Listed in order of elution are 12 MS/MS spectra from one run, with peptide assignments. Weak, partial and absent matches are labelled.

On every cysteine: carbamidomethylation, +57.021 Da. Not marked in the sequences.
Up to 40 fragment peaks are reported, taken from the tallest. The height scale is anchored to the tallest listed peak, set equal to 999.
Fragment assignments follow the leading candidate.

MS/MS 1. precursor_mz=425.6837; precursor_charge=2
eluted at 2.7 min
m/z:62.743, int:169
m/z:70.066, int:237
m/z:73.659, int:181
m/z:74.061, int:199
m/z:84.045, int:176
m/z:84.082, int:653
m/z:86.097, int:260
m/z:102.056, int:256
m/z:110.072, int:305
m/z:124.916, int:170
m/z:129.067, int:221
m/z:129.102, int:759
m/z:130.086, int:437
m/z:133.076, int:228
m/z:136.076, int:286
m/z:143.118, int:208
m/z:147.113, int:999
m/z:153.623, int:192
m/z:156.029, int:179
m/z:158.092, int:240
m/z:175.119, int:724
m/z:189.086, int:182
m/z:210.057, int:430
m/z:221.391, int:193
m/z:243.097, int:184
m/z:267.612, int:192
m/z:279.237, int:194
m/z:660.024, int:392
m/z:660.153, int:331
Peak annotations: no assignments
Rank 1: no reliable match
Precursor neutral mass: 849.353 Da

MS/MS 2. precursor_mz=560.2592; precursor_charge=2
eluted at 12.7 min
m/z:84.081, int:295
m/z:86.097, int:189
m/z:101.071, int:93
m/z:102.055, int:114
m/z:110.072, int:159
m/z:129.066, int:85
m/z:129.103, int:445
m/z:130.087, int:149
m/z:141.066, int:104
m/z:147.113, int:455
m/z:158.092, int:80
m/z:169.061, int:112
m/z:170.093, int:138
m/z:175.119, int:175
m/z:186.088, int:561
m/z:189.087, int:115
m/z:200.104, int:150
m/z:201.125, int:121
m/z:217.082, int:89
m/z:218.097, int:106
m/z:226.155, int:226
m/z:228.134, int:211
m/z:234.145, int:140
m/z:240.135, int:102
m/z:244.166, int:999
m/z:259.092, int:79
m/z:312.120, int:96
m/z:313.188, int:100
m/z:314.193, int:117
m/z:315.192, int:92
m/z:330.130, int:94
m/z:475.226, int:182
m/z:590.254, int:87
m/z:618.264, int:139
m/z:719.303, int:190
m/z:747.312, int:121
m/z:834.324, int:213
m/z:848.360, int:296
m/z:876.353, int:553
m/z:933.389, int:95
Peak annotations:
- y1 +K, 147.113
- y2 +P, 244.166
- b5, 618.264
- b6 +E, 747.312
- b7 +E, 876.353
- y1-H2O, 129.103
- y1-NH3, 130.087
- y2-H2O, 226.155
- a2, 218.097
- a7, 848.360
- Imm-K-NH3, 84.081
- Imm-E, 102.055
Rank 1: NMTRDEEPK (very likely, 85%)
Molecular formula: C44H74N14O18S; Backbone bonds with an ion: 4 of 8; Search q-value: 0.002; Precursor neutral mass: 1118.504 Da

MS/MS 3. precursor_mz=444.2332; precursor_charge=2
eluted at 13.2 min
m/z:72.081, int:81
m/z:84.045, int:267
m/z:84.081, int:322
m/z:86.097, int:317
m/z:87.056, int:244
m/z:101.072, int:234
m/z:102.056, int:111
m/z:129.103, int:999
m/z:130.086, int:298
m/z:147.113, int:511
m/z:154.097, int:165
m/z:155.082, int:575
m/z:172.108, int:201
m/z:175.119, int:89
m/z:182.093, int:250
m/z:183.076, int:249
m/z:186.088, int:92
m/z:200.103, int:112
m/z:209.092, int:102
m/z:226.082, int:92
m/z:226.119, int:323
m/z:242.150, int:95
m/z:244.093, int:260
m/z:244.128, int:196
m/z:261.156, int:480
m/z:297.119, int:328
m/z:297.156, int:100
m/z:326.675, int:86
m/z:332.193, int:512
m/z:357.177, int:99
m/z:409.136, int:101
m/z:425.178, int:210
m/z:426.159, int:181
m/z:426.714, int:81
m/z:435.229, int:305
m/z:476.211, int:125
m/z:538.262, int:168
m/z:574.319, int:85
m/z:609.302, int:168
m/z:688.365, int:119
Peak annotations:
- y1 +K, 147.113
- y2 +N, 261.156
- y3 +A, 332.193
- y6 +LDQ, 688.365
- b2 +QA, 200.103
- y1-H2O, 129.103
- y1-NH3, 130.086
- y2-NH3, 244.128
- b2-H2O, 182.093
- b2-NH3, 183.076
- b5-H2O, 538.262
- b6-H2O, 609.302
- a1, 101.072
- a2, 172.108
- p-H2O++, 435.229
- internal-AN, 186.088
- internal-DQ, 244.093
- internal-LDQ, 357.177
- Imm-Q-NH3, 84.045
- Imm-K-NH3, 84.081
- Imm-L/I, 86.097
- Imm-N, 87.056
Rank 1: QALDQANK (likely, 80%)
Precursor neutral mass: 886.452 Da

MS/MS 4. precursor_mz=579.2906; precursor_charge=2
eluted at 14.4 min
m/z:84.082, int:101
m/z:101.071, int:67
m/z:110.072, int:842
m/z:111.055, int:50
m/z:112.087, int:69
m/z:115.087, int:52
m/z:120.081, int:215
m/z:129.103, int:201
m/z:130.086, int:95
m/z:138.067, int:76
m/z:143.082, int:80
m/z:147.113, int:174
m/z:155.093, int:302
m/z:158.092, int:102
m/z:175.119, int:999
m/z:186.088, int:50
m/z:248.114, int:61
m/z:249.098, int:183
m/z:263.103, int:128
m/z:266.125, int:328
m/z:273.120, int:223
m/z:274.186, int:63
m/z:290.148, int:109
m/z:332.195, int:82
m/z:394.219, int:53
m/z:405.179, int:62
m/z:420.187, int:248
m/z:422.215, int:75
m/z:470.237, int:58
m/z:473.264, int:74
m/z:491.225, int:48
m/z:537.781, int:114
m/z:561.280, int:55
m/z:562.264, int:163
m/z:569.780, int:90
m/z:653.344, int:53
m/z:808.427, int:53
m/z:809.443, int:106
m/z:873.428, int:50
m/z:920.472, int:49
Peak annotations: no assignments
Rank 1: no peptide assigned
Precursor neutral mass: 1156.567 Da

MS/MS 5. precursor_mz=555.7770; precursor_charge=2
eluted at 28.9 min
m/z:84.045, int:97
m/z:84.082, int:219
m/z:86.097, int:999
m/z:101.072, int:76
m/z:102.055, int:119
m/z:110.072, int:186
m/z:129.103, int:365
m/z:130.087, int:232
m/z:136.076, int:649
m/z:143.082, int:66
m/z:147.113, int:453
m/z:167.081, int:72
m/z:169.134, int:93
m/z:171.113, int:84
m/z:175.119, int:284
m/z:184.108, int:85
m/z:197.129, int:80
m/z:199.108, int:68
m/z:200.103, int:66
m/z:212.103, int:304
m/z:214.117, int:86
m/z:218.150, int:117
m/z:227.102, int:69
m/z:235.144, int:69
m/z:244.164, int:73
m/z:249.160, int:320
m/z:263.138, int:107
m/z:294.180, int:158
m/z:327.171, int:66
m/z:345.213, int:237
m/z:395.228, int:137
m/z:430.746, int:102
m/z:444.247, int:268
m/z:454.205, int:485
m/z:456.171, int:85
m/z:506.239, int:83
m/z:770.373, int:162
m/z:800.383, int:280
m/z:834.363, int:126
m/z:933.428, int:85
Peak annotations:
- y1 +K, 147.113
- y3 +PT, 345.213
- y7, 800.383
- y9++ +PN, 506.239
- b2 +VP, 197.129
- y1-H2O, 129.103
- y1-NH3, 130.087
- a2, 169.134
- Imm-E-H2O, 84.045
- Imm-K-NH3, 84.082
- Imm-E, 102.055
Rank 1: VPNPNEDPTK (likely, 80%)
Precursor neutral mass: 1109.539 Da

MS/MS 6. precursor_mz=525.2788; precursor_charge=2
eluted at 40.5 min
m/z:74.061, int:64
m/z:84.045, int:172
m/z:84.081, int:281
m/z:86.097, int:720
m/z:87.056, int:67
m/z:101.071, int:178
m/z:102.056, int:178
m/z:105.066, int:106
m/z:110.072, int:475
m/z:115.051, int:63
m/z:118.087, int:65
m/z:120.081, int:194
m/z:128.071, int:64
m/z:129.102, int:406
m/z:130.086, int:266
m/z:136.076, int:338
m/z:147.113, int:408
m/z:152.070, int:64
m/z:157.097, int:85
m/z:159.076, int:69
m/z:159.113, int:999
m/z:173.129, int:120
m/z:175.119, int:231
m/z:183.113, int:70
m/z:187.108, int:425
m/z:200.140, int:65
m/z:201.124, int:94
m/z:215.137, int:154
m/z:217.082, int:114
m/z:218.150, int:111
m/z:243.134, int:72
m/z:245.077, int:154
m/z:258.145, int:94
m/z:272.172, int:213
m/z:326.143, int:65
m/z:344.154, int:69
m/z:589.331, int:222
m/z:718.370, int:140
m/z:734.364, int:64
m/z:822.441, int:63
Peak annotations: no assignments
Rank 1: not identified
Precursor neutral mass: 1048.543 Da

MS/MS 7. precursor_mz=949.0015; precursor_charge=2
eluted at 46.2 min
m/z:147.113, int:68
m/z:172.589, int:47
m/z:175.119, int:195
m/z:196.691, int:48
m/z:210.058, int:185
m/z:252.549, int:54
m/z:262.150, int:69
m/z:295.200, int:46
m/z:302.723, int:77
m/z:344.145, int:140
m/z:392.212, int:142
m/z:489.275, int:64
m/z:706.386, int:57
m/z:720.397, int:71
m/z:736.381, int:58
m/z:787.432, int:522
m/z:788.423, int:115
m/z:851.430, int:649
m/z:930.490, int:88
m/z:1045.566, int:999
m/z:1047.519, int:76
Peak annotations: no assignments
Rank 1: no peptide assigned
Precursor neutral mass: 1895.988 Da

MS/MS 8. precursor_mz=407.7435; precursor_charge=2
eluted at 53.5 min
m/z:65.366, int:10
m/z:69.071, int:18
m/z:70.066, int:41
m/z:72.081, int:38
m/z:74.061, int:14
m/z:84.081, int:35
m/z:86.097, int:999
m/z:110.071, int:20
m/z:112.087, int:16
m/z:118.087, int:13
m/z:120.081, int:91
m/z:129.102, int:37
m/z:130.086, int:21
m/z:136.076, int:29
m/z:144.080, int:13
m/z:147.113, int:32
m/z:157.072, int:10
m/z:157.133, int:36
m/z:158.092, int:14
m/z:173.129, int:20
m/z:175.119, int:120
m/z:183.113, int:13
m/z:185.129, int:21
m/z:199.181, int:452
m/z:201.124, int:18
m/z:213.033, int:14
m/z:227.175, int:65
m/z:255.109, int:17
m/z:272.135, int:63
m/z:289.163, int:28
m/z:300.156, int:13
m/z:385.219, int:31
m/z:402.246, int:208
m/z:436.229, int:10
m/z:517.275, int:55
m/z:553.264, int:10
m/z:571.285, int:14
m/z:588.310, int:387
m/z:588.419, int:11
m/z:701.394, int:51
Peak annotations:
- y1 +R, 175.119
- y2 +N, 289.163
- y3 +I, 402.246
- y4 +D, 517.275
- y5 +A, 588.310
- y6 +I, 701.394
- b2 +LI, 227.175
- y1-NH3, 158.092
- y2-NH3, 272.135
- y3-NH3, 385.219
- y5-NH3, 571.285
- a2, 199.181
- internal-IA-CO, 157.133
- internal-IA, 185.129
- internal-IAD, 300.156
- Imm-L/I, 86.097
- Imm-R-NH3, 112.087
Rank 1: LIADINR (very likely, 95%)
Molecular formula: C35H63N11O11; Backbone bonds with an ion: 6 of 6; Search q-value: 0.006; Precursor neutral mass: 813.472 Da

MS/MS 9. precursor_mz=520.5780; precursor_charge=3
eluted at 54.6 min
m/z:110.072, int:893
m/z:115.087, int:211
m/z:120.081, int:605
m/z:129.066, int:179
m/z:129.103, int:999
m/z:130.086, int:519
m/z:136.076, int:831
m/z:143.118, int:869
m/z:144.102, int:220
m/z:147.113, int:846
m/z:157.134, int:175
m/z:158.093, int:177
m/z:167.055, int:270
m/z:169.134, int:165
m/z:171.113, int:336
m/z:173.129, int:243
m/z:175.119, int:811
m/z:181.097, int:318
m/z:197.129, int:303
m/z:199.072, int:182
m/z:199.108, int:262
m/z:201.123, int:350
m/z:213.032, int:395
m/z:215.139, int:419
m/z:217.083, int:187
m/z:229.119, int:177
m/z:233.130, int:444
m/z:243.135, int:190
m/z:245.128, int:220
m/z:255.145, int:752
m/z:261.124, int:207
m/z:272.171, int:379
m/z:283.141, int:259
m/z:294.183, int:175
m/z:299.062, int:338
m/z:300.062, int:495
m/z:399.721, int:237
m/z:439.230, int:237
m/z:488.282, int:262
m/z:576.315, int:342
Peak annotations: no assignments
Rank 1: none found
Precursor neutral mass: 1558.712 Da

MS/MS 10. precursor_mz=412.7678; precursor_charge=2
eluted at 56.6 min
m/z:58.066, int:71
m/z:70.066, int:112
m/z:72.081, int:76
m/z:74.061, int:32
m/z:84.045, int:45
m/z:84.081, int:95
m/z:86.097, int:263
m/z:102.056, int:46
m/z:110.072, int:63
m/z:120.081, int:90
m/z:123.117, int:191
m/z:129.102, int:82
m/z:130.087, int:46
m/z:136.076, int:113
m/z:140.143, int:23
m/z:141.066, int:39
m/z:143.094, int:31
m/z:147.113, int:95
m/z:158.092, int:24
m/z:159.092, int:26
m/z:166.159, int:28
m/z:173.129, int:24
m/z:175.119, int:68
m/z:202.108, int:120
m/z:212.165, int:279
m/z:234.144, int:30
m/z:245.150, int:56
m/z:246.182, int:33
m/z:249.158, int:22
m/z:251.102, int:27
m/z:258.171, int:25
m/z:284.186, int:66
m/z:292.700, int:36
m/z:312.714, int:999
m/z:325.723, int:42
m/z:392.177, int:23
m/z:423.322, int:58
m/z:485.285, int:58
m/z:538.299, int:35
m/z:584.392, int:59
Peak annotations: no assignments
Rank 1: unidentified
Precursor neutral mass: 823.521 Da

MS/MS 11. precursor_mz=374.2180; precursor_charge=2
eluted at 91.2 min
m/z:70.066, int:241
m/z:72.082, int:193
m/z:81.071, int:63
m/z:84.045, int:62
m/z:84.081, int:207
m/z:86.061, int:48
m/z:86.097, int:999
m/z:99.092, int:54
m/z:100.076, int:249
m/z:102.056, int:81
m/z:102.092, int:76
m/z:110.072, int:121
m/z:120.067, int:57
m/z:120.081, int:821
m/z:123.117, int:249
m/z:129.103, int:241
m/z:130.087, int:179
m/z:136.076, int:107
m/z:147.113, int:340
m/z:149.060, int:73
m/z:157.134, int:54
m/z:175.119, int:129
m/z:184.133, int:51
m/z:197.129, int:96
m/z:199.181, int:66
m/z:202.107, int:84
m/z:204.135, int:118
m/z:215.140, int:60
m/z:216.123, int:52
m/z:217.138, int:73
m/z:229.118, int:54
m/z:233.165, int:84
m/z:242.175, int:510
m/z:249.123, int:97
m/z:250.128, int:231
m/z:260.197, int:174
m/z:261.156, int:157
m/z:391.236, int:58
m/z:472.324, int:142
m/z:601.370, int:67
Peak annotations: no assignments
Rank 1: unidentified
Precursor neutral mass: 746.421 Da

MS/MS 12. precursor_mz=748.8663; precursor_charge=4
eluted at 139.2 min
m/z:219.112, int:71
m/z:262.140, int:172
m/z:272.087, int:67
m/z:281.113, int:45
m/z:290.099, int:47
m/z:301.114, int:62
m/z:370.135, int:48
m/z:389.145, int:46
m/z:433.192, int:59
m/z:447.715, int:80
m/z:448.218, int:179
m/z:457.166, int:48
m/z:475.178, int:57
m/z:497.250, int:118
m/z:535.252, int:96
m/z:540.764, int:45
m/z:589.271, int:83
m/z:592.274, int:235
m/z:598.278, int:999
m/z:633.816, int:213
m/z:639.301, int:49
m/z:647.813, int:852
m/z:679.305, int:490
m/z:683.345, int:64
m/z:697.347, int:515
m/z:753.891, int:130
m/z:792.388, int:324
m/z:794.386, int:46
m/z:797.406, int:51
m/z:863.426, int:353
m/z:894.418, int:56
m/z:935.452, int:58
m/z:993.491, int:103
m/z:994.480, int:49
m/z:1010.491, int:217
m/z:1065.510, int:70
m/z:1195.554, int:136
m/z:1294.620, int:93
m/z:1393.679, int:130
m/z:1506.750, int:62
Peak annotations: no assignments
Rank 1: no reliable match
Precursor neutral mass: 2991.436 Da
Seems to contain ions of: SLTGHNHFVSDVVISSDGQFALSGSWDK, charge 4, m/z 748.37; its peaks: y2 262.140, y3 448.218, y4 535.252, y5 592.274, y6 679.305, y7 792.388, y8 863.426, b8 894.418, b9 993.491, y9 1010.491, b11 1195.554, b12 1294.620, b13 1393.679

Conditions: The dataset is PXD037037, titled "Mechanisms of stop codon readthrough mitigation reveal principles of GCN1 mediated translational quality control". Organisms in this study: Caenorhabditis elegans and Homo sapiens. Protease used: trypsin. Setup: Q Exactive HF, HCD.